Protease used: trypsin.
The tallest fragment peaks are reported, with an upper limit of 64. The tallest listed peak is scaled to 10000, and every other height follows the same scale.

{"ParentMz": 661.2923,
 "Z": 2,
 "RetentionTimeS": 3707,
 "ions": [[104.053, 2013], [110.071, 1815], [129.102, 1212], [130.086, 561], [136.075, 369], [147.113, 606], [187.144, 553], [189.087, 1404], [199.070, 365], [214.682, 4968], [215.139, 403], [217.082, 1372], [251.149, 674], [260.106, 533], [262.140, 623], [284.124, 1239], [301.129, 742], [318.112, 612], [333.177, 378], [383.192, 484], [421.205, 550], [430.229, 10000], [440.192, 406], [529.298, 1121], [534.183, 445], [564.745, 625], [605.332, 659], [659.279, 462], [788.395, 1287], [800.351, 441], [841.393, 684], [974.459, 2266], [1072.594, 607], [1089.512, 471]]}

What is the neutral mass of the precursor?
In daltons, 1320.570, from (m/z − 1.00728) × 2.

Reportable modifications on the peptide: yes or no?
Nope.

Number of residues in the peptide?
A total of 12 residues.

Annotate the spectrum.
147.113 [y1 +K], 262.140 [y2 +D], 333.177 [y3 +A], 430.229 [y4 +P], 529.298 [y5 +V], 788.395 [y7 +MQ], 974.459 [y9 +GE], 217.082 [b2 +DT], 534.183 [b5 +MGE], 129.102 [y1-H2O], 130.086 [y1-NH3], 199.070 [b2-H2O], 189.087 [a2], 260.106 [int MQ], 284.124 [int PAD], 318.112 [int MGE], 383.192 [int VPAD], 104.053 [Imm-M]

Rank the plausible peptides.
1. DTMGEMQVPADK (confidence 0.99)

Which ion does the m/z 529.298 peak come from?
The peak at m/z 529.298 is the ion y5, which here means the last 5 residues (VPADK), charge 1+.

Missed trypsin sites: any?
Zero.